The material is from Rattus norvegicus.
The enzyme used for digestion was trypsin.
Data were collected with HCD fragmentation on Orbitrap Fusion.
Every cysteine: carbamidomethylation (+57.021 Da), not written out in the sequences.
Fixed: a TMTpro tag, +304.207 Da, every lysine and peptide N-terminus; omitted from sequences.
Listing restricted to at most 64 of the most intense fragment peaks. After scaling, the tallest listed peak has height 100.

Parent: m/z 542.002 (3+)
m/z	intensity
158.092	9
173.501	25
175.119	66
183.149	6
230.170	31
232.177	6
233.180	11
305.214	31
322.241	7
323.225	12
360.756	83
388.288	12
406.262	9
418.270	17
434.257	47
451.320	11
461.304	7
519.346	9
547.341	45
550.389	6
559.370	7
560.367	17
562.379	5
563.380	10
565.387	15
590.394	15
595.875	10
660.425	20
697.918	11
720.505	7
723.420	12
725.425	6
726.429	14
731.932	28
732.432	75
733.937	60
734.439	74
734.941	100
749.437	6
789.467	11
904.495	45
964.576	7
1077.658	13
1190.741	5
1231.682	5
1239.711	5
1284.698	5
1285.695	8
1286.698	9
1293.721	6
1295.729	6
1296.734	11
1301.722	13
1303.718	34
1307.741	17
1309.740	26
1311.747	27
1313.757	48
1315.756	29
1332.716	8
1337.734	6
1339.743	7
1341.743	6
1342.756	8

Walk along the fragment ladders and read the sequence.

The neutral mass is 1622.984 Da for the 3+ precursor at m/z 542.002.

Take water plus a proton (19.018) as the start and read the y series from the C-terminus:
y1 175.119: +156.101 = R
y3 720.505: +545.386 = tentatively K(+304.21) + L/I, order unknown
y5 964.576: +244.071 = tentatively D + E, or M(+15.99) + P, order unknown
y6 1077.658: +113.082 = L/I
y7 1190.741: +113.083 = L/I
What is left from the last y ion to MH+: 433.25 = E with the terminal +304.21

For the b series, read from the N-terminus and start from a proton (1.007):
b1 434.257: +433.250 = E with the terminal +304.21
b2 547.341: +113.084 = L/I
b3 660.425: +113.084 = L/I
b4 789.467: +129.042 = E
b5 904.495: +115.028 = D
Remainder from the last b ion to MH+ minus water: 701.49 = a gap of unknown composition

That gives ELLED[gap 545.386]R; these steps do not settle the rest. L is written for L/I.

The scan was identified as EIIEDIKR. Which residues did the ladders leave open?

IK[+304.2071] accounts for the 545.386 gap (calc. 545.386).
Its calculated mass is 1622.985 Da, and the precursor gives 1622.984.

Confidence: very strong
Explained peaks: 360.756 is y3++ | 175.119 is y1 | 434.257 is b1 | 547.341 is b2 | 904.495 is b5 | 305.214 is cleaved tag | 660.425 is b3 | 418.270 is y4++ | 590.394 is y2-NH3 | 1077.658 is y6 | 789.467 is b4 | 595.875 is y7++ | 158.092 is y1-NH3 | 519.346 is a2 | 406.262 is a1 | 720.505 is y3 | 964.576 is y5 | 1190.741 is y7